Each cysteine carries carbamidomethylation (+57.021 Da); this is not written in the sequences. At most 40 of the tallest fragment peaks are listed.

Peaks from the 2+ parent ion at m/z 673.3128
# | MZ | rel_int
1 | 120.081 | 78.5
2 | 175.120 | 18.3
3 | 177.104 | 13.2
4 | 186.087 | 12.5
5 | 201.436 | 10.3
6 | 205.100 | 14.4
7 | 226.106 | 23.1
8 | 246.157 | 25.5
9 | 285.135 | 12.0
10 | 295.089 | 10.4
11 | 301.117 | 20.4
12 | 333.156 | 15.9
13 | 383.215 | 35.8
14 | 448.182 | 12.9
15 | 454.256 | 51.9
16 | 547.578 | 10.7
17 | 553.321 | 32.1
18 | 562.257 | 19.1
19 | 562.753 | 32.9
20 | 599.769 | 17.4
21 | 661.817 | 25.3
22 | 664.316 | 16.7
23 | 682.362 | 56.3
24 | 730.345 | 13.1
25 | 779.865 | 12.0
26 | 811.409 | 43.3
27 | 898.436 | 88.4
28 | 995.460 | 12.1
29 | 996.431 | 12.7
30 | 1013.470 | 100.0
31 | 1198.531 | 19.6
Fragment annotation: {"175.120": "y1", "246.157": "y2", "383.215": "y3", "454.256": "y4", "553.321": "y5", "682.362": "y6", "811.409": "y7", "898.436": "y8", "1013.470": "y9", "1198.531": "y11", "599.769": "y11++", "205.100": "b2", "333.156": "b3", "448.182": "b4", "995.460": "y9-H2O", "996.431": "y9-NH3", "562.257": "y10-H2O++", "562.753": "y10-NH3++", "177.104": "a2", "664.316": "precursor-H2O++", "186.087": "int. GQ", "301.117": "int. GQD", "120.081": "immonium F"}
Peptide matches:
* FGQDSEEVAHAR, confident, 99%
PTMs: none
Bond coverage: 11 of 11
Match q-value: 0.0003
From protein: Alpha-2-macroglobulin-like protein 1 isoform X1 (LOC110069780, A0ABM5FQT1)
Taxon: Pogona vitticeps
Order not fixed by the main ion series: none

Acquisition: The study covers Anolis carolinensis and Pogona vitticeps. Enzyme used for proteolysis: trypsin. Spectra were recorded on Orbitrap Exploris 480 using HCD fragmentation.